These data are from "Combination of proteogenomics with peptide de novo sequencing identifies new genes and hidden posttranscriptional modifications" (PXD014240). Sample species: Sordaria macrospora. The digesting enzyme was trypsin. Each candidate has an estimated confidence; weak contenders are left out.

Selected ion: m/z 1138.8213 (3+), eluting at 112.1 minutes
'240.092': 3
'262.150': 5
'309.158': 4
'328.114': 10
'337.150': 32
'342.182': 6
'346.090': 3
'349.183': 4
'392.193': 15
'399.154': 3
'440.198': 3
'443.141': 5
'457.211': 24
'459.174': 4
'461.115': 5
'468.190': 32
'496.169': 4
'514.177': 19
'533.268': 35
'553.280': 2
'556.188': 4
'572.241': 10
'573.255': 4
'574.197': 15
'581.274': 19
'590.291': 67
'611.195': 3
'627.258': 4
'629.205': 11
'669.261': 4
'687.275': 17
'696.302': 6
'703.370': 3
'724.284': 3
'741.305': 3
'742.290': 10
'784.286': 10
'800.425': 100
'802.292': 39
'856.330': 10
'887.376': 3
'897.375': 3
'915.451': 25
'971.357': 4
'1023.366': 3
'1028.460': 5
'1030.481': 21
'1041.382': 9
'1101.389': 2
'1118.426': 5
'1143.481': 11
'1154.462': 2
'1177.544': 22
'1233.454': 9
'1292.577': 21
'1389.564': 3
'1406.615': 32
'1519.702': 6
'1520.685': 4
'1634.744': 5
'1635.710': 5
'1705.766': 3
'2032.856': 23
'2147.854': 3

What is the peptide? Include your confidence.
[Gln->pyro-Glu]-QQPMLDDDDLIDPDDADLNDFDDPLGPSSSR
Conf.: near certain, 99%

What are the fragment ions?
y2 262.150 | y3 349.183 | y5 533.268 | y6 590.291 | y7 703.370 | y8 800.425 | y9 915.451 | y10 1030.481 | y11 1177.544 | y12 1292.577 | y13 1406.615 | y14 1519.702 | y15 1634.744 | y16 1705.766 | y19 2032.856 | b3 337.150 | b4 468.190 | b5 581.274 | b6 696.302 | b9 1041.382 | b10 1154.462 | y6-NH3 573.255 | b9-H2O 1023.366 | a3 309.158 | a4 440.198 | a5 553.280 | int. DPD 328.114 | int. PML 342.182 | int. DDD 346.090 | int. PDDA 399.154 | int. DPDD 443.141 | int. PMLD 457.211 | int. LDDD 459.174 | int. DDDD 461.115 | int. PDDAD 514.177 | int. PMLDD 572.241 | int. PDDADL 627.258